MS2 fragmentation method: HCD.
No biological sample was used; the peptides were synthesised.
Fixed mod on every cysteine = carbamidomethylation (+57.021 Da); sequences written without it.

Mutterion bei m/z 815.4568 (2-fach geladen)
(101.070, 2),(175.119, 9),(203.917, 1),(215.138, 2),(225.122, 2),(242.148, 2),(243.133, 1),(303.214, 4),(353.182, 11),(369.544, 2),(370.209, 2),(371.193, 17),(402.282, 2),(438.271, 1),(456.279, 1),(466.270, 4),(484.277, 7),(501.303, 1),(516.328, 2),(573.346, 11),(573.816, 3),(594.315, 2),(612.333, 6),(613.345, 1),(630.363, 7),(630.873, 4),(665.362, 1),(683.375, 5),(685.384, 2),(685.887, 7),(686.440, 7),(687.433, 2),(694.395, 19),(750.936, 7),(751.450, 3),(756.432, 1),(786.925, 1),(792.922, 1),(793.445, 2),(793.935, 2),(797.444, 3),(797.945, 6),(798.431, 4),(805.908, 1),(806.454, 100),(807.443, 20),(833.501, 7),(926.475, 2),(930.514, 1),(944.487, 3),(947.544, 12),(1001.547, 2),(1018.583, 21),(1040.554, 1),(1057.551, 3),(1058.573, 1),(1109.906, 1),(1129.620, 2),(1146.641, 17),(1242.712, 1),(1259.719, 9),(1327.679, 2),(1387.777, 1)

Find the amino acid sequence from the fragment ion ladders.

The neutral mass calculated from the precursor m/z 815.4568 and charge 2+ is 1628.899 Da.

y ions read from the C-terminal end; the starting point is water plus a proton (19.018):
y1 175.119: +156.101 = R
y2 303.214: +128.095 = K
y3 402.282: +99.068 = V
y4 516.328: +114.046 = N
y5 573.346: +57.018 = G
y6 686.440: +113.094 = L/I
y7 833.501: +147.061 = F
y8 947.544: +114.043 = N
y9 1018.583: +71.039 = A
y10 1146.641: +128.058 = Q
y11 1259.719: +113.078 = L/I
y12 1387.777: +128.058 = Q
Gap from the last y ion to MH+: 242.13 = a gap, perhaps E + L/I, or K + N

b series read N-terminus first; origin at a proton (1.007):
b2 243.133: +242.126 = a gap, perhaps E + L/I, or K + N
b3 371.193: +128.060 = Q
b4 484.277: +113.084 = L/I
b5 612.333: +128.056 = Q
b6 683.375: +71.042 = A
b8 944.487: +261.112 = a gap, perhaps F + N

The steps fix [242.126 Da]QLQANFLGNVKR, where a mass stands for residues that they leave open. I and L are not distinguished.

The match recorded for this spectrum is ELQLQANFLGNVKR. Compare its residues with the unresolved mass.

242.126 Da is EL, whose residues add up to 242.127.
Calculated mass 1628.900 Da; observed 1628.899 Da.

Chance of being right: 0.99
Fragment matches:
175.119 → y1
303.214 → y2
402.282 → y3
516.328 → y4
573.346 → y5
686.440 → y6
833.501 → y7
947.544 → y8
1018.583 → y9
1146.641 → y10
573.816 → y10²⁺
1259.719 → y11
630.363 → y11²⁺
1387.777 → y12
694.395 → y12²⁺
750.936 → y13²⁺
243.133 → b2
371.193 → b3
484.277 → b4
612.333 → b5
683.375 → b6
944.487 → b8
1057.551 → b9
1327.679 → b12
930.514 → y8-NH3
1001.547 → y9-NH3
1129.620 → y10-NH3
1242.712 → y11-NH3
685.887 → y12-NH3²⁺
225.122 → b2-H2O
353.182 → b3-H2O
466.270 → b4-H2O
594.315 → b5-H2O
665.362 → b6-H2O
926.475 → b8-H2O
1040.554 → b9-NH3
215.138 → a2
456.279 → a4
806.454 → precursor-H2O²⁺
242.148 → int. LQ
370.209 → int. QLQ
101.070 → imm(Q)